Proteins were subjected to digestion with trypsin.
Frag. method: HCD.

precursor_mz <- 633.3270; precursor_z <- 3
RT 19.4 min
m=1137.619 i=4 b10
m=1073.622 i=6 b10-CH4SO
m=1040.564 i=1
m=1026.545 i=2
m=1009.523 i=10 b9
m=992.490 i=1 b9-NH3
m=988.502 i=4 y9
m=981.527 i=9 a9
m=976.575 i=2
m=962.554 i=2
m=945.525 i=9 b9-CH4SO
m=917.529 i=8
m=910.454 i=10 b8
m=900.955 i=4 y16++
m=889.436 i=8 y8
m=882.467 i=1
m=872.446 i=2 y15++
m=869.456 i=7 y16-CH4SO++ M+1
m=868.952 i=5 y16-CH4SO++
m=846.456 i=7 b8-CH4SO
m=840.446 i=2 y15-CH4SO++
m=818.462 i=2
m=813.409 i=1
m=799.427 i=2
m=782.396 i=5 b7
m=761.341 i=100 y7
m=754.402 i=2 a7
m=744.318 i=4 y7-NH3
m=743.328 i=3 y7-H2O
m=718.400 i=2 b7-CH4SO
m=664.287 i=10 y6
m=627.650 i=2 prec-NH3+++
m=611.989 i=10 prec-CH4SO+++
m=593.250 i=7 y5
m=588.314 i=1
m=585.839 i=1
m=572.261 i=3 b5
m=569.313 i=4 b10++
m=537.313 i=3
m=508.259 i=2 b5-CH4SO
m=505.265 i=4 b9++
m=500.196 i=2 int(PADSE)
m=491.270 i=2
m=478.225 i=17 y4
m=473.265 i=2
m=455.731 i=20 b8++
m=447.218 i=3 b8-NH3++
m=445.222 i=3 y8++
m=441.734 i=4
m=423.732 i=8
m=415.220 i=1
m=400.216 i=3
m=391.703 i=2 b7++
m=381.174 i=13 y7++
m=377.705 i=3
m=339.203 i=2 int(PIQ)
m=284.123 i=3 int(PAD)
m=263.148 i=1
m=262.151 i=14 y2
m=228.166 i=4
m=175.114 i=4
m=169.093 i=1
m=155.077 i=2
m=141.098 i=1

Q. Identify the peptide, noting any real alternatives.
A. PGM[Oxidation]NRPIQVKPADSESR (90%)

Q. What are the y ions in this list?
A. y2, y4, y5, y6, y7, y8, y9, y15 and y16.

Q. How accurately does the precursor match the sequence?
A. Calculated m/z 633.3231 implies an error of +6.1 ppm.

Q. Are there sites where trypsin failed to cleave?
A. No site was missed.

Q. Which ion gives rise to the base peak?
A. m/z 761.341, ion y7, the last 7 residues (PADSESR), charge 1+.